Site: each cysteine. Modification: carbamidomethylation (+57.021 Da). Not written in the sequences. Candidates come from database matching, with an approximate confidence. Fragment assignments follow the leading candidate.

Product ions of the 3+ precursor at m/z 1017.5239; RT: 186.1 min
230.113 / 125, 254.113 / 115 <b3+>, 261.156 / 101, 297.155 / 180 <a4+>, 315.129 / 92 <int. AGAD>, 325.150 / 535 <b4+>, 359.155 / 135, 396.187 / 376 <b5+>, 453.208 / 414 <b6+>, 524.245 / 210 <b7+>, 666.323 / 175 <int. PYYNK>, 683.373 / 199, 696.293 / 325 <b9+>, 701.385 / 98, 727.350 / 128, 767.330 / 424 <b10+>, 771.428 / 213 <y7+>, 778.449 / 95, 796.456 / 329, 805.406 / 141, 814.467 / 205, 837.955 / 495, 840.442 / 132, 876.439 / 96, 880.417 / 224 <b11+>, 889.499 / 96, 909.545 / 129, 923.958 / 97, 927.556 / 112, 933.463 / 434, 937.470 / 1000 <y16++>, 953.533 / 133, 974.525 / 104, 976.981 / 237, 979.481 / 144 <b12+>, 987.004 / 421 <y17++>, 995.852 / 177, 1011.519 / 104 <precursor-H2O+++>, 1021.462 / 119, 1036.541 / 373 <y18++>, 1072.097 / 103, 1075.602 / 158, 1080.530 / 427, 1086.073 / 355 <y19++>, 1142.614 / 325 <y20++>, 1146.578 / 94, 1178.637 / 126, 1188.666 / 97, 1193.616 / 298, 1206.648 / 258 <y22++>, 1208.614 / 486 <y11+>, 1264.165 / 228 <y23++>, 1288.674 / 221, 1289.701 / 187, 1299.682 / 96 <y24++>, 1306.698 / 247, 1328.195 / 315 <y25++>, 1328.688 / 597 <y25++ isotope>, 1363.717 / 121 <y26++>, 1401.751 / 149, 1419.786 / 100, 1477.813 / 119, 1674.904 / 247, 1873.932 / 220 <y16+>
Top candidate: [Gln->pyro-Glu]-QAAAAGADGALVVVPYYNKPPQDGLAAHFR
How sure: fairly confident, 90%
Also possible: none in contention
Chemical formula: C139H208N38O40; Theoretical neutral mass: 3049.5410 Da; Error: +2.9 ppm; Intensity explained: 56%; Cleavages seen: 14 of 29; Measured neutral mass: 3049.550 Da; Residues the ladder does not order: Q1-A3, P15-K19, P20-D23, G24-R30

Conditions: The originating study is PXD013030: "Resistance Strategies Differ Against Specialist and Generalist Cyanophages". Sample conditions: organism: Synechococcus; treatment: uninfected. Digested with trypsin. MS/MS on Q Exactive, fragmentation by HCD.